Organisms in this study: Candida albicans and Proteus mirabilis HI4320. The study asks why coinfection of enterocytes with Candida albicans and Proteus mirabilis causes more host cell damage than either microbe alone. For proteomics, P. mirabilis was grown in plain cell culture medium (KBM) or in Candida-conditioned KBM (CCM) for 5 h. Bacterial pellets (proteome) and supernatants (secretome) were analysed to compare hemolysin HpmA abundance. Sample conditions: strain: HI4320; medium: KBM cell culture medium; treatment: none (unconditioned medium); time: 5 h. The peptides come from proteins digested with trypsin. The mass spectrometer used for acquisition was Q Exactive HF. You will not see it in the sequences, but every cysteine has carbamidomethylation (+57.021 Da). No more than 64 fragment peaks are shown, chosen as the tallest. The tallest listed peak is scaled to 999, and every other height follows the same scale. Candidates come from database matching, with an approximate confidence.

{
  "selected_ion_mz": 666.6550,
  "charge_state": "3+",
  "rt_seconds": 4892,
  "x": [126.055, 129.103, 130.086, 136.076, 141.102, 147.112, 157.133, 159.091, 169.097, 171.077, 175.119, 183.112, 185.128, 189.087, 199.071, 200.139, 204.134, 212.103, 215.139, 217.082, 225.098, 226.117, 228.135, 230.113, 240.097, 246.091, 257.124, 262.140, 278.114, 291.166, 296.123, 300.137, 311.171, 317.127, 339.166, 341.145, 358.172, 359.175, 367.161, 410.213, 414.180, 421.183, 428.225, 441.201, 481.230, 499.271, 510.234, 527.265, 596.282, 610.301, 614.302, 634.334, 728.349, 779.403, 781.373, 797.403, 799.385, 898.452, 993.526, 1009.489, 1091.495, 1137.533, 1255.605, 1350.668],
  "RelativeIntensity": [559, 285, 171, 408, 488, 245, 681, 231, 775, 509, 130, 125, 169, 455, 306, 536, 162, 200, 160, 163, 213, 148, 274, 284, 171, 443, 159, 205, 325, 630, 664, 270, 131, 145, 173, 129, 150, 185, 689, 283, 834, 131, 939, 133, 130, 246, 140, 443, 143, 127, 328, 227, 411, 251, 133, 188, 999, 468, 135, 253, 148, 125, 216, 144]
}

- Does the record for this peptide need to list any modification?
  None to report.

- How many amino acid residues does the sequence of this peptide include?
  Length: 18 residues.

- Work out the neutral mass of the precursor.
  1996.943 Da, the result of (m/z minus 1.00728) times 3.

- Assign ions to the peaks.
  y7 (799.385), y4 (428.225), internal PAMN (414.180), internal PA (169.097), b4-H2O (367.161), b3-H2O (296.123), y3 (291.166), internal NI-CO (200.139), internal PA-CO (141.102), y8 (898.452), a2 (189.087), internal MN (246.091), internal PAMNI (527.265), y6 (728.349), y5 (614.302), b2-H2O (199.071), y1-H2O (129.103), internal TQ (230.113), y4-H2O (410.213), internal NI (228.135), internal PAM (300.137), y9-NH3 (1009.489), y1 (147.112), Imm-W (159.091), y11 (1255.605), internal HS (225.098), internal TQ-H2O (212.103), internal MNI (359.175), y1-NH3 (130.086), b2 (217.082), y2 (204.134), internal IT (215.139), internal QQ (257.124), internal TQQ (358.172), internal AMN (317.127), y7-H2O (781.373), y10-NH3 (1137.533)

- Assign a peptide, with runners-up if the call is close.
  ESPAMNITQQVANWHSGK
Assignment confidence: confident, 99%
Not ruled out: none found

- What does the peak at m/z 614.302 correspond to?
  m/z 614.302 is assigned as y5, that is, the last 5 residues (WHSGK), charge 1+.

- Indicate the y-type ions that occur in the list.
  y1, y2, y3, y4, y5, y6, y7, y8 and y11.

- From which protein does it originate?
  UDP-N-acetyl-D-mannosamine dehydrogenase (rffD, B4F1W0, Proteus mirabilis), residues 339 to 356.

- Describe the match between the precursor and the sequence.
  Referenced to the computed m/z of 666.6548, the error is +0.3 ppm.